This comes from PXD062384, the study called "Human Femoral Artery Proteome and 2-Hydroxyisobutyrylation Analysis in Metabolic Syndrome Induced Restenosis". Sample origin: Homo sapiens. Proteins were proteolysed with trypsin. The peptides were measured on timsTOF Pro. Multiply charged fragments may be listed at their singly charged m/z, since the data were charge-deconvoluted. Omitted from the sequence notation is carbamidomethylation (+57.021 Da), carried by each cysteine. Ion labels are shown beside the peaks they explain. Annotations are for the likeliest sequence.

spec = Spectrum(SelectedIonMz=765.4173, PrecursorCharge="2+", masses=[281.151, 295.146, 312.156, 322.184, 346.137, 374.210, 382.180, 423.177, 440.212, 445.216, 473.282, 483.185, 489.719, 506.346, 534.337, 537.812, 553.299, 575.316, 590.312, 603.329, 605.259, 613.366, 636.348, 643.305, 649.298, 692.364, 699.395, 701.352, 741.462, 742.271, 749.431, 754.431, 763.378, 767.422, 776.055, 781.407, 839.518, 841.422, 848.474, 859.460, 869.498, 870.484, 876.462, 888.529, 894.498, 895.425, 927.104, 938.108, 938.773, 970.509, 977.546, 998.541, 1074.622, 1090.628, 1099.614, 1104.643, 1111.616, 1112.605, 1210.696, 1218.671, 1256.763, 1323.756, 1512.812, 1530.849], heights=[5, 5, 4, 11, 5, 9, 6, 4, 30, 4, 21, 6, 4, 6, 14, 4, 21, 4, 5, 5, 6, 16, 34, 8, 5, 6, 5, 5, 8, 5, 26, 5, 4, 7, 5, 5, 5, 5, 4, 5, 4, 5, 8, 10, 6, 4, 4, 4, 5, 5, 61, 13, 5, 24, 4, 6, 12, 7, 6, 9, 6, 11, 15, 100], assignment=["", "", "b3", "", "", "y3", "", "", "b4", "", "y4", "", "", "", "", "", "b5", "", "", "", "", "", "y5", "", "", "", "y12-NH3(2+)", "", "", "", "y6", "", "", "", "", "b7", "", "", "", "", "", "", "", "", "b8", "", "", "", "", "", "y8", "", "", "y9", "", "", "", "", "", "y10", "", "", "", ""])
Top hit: DPVQLN[Deamidated]LLYVQAR - 0.95
Monoisotopic mass: 1528.8249 Da | Precursor error: -3.2 ppm | Intensity explained: 38% | Bonds covered: 7 of 12